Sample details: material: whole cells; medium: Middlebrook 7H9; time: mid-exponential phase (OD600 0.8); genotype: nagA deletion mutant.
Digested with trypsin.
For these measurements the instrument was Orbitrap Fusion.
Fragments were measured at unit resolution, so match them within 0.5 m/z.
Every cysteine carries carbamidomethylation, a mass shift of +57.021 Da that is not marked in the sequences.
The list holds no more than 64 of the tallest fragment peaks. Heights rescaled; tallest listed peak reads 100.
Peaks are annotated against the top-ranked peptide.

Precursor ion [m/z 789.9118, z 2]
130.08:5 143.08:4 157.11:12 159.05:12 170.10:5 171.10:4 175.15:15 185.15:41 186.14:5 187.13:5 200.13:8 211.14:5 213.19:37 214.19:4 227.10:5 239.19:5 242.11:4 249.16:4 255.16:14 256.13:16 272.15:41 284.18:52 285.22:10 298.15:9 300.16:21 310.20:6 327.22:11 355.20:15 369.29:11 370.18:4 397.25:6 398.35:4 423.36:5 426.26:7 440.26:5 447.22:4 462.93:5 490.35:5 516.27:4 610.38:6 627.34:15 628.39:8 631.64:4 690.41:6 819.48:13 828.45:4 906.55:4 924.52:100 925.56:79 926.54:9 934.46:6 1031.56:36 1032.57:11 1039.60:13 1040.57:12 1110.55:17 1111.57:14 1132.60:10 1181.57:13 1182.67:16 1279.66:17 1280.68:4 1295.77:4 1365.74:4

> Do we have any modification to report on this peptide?
None.

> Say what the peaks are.
157.11 [y1-H2O] | 175.15 [y1] | 272.15 [a2] | 300.16 [b2] | 447.22 [b3] | 490.35 [y4] | 516.27 [y9^2] | 627.34 [b5-H2O] | 628.39 [b5-H2O+i] | 690.41 [y6] | 819.48 [y7] | 934.46 [y8] | 1031.56 [y9] | 1032.57 [y9+i] | 1132.60 [y10] | 1279.66 [y11] | 1280.68 [y11+i]

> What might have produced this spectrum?
WLFTPDESLTITR - 0.99

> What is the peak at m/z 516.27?
Ion: y9^2. m/z: 516.27. Corresponds to the last 9 residues (PDESLTITR), charge 2+.

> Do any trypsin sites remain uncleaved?
Count: 0.